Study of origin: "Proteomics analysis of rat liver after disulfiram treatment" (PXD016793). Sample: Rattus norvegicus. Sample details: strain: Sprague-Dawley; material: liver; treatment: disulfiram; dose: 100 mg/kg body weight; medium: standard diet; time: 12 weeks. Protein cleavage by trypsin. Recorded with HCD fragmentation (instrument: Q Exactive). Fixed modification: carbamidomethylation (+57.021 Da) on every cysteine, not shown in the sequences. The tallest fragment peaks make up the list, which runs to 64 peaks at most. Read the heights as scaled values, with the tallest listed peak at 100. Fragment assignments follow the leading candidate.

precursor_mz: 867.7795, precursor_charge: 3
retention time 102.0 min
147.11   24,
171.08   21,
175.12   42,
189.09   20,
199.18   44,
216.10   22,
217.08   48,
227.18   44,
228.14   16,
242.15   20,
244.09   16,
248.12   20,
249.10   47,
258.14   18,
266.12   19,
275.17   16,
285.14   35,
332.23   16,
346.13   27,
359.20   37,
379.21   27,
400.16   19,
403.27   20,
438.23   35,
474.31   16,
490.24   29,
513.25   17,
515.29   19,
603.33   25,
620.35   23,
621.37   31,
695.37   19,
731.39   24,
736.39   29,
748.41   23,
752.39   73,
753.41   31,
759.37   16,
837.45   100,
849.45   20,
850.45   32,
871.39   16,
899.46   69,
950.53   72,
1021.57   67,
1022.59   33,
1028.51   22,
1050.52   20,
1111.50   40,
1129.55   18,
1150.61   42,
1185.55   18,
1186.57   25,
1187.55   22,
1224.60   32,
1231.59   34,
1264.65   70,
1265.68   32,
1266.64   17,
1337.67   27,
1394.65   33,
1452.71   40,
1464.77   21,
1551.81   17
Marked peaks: y(1) = 147.11 | y(3) = 332.23 | y(4) = 403.27 | y(5) = 474.31 | y(6) = 621.37 | y(7) = 736.39 | y(8) = 837.45 | y(9) = 950.53 | y(10) = 1021.57 | y(11) = 1150.61 | y(12) = 1264.65 | y(14) = 1464.77 | y(15) = 1551.81 | b(2) = 266.12 | b(3) = 379.21 | b(5) = 620.35 | b(6) = 748.41 | b(11) = 1224.60 | b(12) = 1337.67 | b(2)-H2O = 248.12 | b(2)-NH3 = 249.10 | b(4)-NH3 = 490.24 | b(5)-NH3 = 603.33 | b(6)-NH3 = 731.39 | TD-CO internal = 189.09 | QS internal = 216.10 | TD internal = 217.08 | LN internal = 228.14 | LQ internal = 242.15 | NE internal = 244.09
Best candidate: QHLQIQSSQSSLNEAITDFAAGKK (prob. 0.99)
Modified residues: none; Elemental formula: C111H181N33O39; Mass error: -1.1 ppm; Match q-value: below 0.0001; Protein: Glycine N-acyltransferase-like protein (Glyatl1, B1H250); Protein positions: 99-122; Protein's organism: Rattus norvegicus; Neutral mass: 2600.317 Da